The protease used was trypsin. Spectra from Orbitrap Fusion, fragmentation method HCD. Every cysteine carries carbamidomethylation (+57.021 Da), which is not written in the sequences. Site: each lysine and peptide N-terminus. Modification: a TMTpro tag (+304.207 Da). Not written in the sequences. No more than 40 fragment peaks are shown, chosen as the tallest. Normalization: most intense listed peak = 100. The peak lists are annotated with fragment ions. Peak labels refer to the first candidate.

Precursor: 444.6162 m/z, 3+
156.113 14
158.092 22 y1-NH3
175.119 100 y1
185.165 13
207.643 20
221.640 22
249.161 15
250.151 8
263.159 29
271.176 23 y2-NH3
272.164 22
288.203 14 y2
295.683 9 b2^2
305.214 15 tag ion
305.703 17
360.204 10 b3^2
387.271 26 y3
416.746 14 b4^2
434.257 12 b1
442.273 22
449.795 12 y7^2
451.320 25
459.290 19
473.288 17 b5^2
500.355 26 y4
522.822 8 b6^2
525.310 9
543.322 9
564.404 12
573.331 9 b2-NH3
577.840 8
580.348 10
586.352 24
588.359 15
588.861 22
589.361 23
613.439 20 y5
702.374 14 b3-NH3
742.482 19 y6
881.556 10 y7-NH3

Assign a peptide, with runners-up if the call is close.
ERELIVLR (0.99)

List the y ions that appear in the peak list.
y1, y2, y3, y4, y5, y6 and y7.

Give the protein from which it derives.
Ankyrin-3 (Ank3, O70511), residues 1082 to 1089; the same sequence is also encoded elsewhere (other genes: 1).